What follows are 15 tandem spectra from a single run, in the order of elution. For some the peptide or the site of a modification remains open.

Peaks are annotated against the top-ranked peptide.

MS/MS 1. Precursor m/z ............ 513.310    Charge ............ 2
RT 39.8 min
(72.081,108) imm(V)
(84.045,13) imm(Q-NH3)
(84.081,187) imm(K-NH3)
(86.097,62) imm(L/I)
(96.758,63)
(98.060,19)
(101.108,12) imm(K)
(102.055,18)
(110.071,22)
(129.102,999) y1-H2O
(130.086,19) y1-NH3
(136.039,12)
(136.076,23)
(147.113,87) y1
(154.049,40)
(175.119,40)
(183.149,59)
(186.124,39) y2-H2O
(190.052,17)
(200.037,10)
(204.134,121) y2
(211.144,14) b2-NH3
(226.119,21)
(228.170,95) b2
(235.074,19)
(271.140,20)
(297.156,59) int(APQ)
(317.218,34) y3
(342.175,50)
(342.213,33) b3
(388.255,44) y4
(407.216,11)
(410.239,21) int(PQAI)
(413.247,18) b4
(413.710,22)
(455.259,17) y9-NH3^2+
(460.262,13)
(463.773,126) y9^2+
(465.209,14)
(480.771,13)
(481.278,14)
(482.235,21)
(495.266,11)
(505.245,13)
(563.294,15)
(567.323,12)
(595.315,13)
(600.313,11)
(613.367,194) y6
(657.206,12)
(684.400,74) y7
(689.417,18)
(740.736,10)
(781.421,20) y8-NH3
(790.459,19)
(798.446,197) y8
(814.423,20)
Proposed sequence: VKNAPQAIGK
Confidence: 99%
Modified residues: none
Matched intensity: 79%
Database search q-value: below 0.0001

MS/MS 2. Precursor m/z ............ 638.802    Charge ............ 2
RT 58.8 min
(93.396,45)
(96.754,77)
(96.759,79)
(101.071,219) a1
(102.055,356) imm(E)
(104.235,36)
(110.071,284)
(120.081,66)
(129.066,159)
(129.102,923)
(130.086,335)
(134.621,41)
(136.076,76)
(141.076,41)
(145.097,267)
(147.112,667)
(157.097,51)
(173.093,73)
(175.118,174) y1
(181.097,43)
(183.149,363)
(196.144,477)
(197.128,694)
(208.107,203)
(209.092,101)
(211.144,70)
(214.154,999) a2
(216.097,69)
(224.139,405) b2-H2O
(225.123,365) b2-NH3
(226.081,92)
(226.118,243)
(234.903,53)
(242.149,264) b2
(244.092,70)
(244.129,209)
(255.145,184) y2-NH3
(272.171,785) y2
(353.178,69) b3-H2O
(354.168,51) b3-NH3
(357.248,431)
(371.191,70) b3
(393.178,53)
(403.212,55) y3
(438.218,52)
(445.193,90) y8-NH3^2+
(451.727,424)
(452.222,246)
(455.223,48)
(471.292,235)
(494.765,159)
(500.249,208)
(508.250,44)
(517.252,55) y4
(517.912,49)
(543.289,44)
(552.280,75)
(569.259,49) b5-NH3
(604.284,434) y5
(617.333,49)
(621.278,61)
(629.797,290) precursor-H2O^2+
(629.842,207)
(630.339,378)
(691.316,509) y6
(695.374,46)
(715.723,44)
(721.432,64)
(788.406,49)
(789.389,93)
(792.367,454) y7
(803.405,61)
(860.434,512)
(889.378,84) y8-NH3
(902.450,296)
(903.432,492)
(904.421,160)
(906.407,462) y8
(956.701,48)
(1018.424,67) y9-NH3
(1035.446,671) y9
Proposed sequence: QLENTSSNMPR
Confidence: 99%
Modified residues: none
Matched intensity: 40%
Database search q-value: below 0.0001

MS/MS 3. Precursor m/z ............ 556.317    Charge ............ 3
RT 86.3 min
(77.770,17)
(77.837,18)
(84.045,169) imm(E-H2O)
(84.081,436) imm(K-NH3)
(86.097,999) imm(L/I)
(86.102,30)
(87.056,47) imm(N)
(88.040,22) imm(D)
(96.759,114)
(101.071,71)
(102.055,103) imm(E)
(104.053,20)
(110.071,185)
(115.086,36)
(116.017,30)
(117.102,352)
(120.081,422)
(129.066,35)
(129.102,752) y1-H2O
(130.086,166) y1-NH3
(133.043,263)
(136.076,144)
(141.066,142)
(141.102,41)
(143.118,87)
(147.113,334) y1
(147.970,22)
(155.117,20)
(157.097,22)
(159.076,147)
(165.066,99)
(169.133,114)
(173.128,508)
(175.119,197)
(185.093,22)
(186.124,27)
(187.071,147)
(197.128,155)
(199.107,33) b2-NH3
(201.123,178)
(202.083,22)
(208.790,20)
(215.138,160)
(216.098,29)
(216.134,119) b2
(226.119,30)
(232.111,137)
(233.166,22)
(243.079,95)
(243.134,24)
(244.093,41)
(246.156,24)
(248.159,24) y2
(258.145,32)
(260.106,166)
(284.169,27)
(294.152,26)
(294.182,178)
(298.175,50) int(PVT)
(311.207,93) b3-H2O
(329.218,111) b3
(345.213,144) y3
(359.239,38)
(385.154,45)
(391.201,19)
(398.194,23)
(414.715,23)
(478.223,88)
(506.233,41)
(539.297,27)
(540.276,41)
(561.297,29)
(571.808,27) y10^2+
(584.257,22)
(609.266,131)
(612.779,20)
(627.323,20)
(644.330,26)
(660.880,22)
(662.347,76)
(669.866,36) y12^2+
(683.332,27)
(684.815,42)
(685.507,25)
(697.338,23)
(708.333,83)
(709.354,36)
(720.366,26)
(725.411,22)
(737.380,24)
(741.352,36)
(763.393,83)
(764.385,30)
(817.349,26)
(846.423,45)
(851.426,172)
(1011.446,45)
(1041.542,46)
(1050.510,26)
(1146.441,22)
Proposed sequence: SKLPVTPNDEKIPTK
Confidence: 99%
Modified residues: none
Matched intensity: 37%
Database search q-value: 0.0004

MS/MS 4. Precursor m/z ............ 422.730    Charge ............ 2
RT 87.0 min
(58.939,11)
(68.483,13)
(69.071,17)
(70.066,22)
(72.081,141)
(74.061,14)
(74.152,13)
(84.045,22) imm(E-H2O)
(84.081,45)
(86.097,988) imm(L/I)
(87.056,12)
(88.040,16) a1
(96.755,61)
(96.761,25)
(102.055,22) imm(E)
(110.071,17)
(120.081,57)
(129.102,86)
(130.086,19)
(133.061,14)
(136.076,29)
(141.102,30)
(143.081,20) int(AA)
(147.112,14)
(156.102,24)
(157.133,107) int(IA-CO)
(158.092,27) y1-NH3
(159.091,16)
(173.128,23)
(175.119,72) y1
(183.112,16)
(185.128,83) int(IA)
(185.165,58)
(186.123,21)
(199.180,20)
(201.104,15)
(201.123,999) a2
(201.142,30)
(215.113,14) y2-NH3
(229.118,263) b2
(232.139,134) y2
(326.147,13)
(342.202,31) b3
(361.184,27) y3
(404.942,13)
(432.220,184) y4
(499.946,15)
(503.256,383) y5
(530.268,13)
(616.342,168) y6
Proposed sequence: DIIAAEGR
Confidence: 99%
Modified residues: none
Matched intensity: 80%
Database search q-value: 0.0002

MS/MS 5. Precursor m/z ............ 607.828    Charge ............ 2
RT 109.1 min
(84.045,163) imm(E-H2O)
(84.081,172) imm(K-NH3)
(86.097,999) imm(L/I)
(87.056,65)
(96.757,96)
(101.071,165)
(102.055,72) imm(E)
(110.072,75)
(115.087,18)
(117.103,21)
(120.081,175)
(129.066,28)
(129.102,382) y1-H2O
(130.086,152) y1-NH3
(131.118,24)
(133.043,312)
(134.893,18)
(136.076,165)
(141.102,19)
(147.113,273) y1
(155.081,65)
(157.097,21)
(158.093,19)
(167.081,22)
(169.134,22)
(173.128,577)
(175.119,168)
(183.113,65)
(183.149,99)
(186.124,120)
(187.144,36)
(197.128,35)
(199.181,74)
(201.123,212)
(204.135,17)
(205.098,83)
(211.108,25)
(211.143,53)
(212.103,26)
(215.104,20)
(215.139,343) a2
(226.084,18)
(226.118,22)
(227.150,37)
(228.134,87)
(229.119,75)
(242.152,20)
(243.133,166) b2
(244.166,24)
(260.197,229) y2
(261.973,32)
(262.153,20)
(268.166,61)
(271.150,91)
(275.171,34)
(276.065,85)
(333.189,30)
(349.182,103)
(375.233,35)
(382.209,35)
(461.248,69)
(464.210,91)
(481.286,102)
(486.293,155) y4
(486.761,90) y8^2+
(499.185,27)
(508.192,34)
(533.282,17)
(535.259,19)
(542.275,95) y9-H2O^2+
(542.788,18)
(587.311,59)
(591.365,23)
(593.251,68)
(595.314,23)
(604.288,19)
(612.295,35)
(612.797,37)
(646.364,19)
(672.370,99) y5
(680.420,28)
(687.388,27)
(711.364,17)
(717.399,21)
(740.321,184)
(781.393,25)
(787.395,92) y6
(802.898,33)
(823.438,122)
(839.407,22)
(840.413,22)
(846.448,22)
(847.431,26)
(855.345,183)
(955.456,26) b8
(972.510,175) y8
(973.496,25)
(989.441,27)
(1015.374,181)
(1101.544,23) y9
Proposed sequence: IEGKDWPELK
Confidence: 90%
Modified residues: none
Matched intensity: 41%
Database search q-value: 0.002
Further peaks fit a co-eluting peptide: SLC(cam)DFEDSSR, 2+, precursor 608.25. Ions: y1 175.12, b2 201.12, y2 262.15, y3 349.18, y4 464.21, y5 593.25, y6 740.32, y7 855.35, y8 1015.37

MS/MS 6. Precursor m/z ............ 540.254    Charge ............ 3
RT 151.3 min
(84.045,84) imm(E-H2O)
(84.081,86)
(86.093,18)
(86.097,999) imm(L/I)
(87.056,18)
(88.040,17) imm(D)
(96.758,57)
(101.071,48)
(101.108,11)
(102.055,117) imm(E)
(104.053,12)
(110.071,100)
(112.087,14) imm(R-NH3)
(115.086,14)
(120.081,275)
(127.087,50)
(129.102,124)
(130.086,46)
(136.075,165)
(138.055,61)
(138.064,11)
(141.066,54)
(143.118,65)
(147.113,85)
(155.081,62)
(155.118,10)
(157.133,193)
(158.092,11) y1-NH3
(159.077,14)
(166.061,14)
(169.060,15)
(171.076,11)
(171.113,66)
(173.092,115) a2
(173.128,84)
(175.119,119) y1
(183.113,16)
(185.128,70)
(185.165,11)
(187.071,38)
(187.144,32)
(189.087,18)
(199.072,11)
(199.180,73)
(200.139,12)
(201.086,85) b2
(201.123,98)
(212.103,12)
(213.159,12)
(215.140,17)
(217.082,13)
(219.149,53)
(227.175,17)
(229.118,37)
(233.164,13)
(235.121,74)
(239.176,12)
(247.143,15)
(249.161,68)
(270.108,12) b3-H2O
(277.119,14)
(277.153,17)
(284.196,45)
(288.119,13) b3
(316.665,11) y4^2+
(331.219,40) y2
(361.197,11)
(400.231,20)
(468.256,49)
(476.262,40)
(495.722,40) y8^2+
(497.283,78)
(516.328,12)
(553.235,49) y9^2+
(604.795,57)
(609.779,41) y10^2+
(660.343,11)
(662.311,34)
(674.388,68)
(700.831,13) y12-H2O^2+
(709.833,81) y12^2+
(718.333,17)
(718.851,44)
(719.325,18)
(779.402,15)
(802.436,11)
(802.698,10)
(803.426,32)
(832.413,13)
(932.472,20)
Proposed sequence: AESLLDEGGDWDRR
Confidence: 99%
Modified residues: none
Matched intensity: 37%
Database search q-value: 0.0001

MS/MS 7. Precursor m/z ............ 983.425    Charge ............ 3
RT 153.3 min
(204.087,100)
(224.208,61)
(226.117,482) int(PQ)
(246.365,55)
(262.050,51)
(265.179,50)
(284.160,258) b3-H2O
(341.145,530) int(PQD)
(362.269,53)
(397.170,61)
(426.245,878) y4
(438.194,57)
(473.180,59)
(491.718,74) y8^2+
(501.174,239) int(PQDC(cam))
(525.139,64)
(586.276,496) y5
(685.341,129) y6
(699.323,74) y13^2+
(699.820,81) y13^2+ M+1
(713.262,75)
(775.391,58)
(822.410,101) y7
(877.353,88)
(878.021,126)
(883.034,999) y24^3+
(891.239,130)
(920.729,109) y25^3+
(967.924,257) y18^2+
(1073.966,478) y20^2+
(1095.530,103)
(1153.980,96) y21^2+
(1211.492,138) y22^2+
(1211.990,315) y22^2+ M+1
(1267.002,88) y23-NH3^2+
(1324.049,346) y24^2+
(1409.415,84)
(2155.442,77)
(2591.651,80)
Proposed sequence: STIPQDC(cam)PDGTYSEGGSTIC(cam)HVC(cam)PPGR
Confidence: 90%
Modified residues: carbamidomethylation on C7, carbamidomethylation on C20 and carbamidomethylation on C23
Matched intensity: 81%
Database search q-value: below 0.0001

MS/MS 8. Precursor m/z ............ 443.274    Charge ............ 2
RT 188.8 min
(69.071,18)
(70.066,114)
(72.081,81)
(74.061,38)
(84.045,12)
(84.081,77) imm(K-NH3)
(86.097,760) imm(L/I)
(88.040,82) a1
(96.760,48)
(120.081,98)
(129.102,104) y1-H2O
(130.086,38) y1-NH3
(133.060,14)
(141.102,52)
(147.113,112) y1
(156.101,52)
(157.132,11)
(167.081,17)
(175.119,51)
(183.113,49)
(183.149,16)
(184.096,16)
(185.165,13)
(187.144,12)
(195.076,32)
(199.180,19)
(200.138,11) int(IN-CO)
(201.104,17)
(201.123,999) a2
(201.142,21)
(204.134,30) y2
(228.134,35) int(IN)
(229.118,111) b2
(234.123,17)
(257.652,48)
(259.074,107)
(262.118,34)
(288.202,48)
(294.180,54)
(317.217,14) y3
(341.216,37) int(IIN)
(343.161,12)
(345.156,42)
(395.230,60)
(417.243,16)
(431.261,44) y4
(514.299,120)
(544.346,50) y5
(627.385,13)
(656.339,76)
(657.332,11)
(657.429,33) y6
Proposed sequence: DIIINIGK
Confidence: 99%
Modified residues: none
Matched intensity: 63%
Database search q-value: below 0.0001

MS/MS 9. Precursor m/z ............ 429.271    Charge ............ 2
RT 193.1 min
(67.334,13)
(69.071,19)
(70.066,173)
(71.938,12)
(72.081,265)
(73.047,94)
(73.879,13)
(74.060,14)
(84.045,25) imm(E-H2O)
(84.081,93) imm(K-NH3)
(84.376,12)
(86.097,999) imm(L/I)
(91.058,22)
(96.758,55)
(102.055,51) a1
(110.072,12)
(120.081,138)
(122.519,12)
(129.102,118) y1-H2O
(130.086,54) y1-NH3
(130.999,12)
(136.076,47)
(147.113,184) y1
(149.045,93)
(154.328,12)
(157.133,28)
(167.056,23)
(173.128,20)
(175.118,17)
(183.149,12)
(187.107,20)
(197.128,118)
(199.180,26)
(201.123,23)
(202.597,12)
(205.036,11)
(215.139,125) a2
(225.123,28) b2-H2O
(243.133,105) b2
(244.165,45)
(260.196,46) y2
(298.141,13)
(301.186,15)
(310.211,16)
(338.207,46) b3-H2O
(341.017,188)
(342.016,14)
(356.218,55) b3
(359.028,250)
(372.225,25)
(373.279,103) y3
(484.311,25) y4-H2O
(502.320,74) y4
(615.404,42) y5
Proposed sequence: ELLELLK
Confidence: 70%
Lower-ranked matches: ELIELIK (15%); ELLELIK (5%)
Leucine and isoleucine cannot be told apart here.

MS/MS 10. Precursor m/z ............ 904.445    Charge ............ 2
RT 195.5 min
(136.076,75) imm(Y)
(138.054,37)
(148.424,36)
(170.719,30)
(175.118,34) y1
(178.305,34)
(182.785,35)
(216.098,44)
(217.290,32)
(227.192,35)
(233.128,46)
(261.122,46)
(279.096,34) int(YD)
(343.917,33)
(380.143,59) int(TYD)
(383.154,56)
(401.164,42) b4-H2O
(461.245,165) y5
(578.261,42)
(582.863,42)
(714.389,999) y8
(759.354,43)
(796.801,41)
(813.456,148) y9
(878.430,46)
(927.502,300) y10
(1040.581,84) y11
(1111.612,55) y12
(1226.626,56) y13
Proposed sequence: ESTTYDALNVPGVGAGTR
Confidence: 90%
Modified residues: none
Matched intensity: 75%
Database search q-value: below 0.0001

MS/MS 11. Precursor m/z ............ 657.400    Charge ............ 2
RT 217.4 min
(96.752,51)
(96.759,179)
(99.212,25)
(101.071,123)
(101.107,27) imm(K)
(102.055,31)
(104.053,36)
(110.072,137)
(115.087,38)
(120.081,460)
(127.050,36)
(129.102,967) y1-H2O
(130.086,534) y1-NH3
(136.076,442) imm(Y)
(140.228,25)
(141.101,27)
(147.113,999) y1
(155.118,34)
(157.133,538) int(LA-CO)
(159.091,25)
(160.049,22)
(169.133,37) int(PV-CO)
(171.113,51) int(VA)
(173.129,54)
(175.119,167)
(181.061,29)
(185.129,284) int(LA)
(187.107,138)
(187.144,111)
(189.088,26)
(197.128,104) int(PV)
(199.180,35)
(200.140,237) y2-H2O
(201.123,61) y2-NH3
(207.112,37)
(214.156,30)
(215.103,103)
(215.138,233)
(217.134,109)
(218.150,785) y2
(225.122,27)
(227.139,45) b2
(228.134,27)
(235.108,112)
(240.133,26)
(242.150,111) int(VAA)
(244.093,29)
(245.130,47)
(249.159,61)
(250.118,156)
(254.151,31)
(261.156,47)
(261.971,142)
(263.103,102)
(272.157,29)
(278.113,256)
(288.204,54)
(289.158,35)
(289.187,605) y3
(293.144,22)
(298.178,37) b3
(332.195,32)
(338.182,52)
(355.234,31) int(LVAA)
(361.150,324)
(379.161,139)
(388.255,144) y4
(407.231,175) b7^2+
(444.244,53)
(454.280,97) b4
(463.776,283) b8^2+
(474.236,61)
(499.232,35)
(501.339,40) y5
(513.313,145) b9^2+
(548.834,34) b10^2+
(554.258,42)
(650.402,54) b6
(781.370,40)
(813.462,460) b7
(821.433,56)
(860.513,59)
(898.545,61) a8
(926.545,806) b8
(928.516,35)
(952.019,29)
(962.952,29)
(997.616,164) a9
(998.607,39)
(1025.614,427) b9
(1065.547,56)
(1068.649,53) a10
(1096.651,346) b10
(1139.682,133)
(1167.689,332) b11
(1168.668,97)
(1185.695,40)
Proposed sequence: (ac)-ALARPVYLVAAK
Confidence: 99%
Modified residues: acetylation on the N-terminus
Matched intensity: 66%
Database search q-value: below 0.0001

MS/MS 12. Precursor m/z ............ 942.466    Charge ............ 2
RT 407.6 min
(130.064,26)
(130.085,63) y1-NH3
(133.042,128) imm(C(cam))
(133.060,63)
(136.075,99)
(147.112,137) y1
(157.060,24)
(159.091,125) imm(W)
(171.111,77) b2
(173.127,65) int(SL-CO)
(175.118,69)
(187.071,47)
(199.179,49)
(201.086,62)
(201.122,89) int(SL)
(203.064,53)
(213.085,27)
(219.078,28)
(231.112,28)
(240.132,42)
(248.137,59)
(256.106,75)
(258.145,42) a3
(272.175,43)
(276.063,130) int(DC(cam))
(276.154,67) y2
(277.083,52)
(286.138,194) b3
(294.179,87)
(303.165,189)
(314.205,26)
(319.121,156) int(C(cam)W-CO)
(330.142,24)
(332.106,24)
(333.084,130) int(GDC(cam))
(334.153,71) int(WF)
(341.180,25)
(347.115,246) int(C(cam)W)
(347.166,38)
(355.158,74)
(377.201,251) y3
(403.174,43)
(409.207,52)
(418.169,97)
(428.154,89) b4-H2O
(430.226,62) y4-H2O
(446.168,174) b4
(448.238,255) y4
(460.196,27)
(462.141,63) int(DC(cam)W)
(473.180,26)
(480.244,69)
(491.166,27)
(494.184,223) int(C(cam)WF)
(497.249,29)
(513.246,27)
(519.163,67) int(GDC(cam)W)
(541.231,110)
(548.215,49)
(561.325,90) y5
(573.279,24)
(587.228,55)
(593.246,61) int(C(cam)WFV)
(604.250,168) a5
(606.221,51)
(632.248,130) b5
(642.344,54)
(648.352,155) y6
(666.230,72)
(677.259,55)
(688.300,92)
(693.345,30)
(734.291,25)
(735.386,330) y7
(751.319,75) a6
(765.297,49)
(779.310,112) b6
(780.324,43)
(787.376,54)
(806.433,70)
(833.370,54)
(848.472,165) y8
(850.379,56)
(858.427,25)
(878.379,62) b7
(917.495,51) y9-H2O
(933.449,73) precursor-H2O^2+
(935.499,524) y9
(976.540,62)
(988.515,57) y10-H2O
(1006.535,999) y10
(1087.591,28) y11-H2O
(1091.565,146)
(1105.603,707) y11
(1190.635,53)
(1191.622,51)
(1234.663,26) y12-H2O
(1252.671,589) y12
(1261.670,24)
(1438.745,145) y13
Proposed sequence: LGDC(cam)WFVASLSSLATEK
Confidence: 99%
Modified residues: carbamidomethylation on C4
Matched intensity: 71%
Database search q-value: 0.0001

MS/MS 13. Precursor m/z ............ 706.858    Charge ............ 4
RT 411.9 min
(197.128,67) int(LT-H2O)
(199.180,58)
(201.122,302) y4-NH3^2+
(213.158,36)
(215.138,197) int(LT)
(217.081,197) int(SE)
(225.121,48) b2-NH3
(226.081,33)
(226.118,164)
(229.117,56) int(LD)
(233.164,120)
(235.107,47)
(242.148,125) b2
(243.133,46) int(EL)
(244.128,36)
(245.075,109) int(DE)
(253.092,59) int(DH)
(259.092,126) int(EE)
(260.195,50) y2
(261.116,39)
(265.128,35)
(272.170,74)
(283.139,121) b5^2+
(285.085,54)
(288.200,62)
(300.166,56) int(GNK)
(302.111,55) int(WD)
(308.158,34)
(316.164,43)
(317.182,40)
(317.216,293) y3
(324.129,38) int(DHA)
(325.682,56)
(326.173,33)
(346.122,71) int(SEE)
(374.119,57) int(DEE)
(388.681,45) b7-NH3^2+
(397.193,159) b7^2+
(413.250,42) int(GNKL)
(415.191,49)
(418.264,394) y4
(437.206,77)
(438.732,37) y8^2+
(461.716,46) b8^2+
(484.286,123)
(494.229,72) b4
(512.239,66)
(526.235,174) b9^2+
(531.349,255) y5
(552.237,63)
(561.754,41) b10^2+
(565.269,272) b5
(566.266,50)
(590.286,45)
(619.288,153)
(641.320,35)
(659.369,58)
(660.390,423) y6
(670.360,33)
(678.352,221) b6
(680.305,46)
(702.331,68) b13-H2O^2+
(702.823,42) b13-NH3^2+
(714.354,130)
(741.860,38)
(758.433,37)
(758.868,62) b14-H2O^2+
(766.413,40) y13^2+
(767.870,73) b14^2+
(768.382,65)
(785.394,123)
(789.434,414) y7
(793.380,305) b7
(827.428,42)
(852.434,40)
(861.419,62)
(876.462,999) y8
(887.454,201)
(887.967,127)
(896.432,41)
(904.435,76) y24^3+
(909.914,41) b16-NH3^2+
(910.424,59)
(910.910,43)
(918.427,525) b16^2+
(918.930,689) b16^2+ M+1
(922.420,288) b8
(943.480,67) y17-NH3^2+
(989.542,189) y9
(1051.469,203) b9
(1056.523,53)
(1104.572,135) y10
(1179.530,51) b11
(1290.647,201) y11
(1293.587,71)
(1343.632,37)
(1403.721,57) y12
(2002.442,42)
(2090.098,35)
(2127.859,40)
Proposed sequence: LQDHALDEEAGNKLWDISEELTGLK
Confidence: 99%
Modified residues: none
Matched intensity: 74%
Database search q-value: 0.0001

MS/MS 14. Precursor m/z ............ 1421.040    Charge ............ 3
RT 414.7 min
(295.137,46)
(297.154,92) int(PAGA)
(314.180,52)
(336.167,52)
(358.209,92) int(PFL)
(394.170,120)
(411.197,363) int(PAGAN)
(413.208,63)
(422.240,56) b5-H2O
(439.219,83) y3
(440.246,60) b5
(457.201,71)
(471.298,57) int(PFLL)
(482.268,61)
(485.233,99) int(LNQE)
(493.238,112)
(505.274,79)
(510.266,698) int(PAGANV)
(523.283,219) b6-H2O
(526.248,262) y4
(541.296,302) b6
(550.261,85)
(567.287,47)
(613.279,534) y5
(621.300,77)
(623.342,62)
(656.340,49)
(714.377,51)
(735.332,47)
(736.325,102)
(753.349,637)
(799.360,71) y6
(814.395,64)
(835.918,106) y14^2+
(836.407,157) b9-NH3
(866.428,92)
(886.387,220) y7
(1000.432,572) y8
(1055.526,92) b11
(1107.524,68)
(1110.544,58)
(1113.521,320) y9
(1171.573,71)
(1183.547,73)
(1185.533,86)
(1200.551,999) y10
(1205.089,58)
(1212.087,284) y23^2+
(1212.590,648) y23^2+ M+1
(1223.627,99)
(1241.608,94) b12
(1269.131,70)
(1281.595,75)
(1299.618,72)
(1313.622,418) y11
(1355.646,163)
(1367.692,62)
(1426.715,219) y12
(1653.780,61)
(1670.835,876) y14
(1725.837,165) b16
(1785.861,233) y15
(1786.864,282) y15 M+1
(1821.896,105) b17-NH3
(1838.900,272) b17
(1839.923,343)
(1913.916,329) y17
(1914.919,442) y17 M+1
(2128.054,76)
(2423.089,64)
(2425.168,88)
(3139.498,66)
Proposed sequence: AGLPTTPSQTTWLNQELPAGANVGADPFLLSINSWSSYEK
Confidence: 90%
Modified residues: none
Matched intensity: 73%
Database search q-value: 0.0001

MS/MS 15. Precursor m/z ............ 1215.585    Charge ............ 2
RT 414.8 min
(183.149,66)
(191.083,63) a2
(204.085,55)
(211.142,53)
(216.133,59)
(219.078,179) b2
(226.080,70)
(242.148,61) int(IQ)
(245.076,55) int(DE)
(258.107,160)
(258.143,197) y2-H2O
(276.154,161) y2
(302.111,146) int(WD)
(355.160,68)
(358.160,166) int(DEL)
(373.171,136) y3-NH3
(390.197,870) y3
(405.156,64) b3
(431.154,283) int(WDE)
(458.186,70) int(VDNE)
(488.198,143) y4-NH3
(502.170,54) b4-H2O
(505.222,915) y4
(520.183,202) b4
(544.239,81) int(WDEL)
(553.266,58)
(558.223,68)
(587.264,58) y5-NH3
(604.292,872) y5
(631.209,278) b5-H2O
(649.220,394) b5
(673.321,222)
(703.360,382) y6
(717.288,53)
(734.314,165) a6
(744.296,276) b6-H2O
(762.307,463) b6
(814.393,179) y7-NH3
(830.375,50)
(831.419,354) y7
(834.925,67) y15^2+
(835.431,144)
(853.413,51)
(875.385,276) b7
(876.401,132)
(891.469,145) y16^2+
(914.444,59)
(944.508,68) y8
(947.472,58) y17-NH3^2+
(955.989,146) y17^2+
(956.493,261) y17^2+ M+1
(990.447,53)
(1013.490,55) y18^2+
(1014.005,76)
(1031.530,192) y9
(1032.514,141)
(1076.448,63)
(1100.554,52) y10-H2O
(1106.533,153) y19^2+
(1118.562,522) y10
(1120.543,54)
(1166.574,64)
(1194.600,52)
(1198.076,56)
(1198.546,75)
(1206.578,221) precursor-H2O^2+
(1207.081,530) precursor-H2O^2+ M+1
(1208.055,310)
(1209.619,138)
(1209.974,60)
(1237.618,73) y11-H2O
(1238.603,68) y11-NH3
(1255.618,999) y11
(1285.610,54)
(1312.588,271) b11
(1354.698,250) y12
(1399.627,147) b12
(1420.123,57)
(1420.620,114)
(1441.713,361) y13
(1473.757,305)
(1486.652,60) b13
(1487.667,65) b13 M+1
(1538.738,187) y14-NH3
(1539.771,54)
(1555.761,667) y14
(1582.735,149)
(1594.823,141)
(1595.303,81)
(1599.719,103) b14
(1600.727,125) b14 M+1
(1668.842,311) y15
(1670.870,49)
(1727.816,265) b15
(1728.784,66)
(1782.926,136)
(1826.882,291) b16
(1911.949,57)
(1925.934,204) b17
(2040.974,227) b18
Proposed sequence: SMWDELINSVHSSIQVVDNEK
Confidence: 99%
Modified residues: none
Matched intensity: 80%
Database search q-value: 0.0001

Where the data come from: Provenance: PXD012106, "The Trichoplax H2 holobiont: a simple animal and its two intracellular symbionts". The sample comes from Trichoplax sp. H2. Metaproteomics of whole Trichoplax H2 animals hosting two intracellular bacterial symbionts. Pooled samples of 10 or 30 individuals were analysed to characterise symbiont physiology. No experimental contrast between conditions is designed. Conditions of this sample: material: whole animals. The proteins underwent trypsin digestion. The fragmentation method was HCD, and the measurements were made on Q Exactive.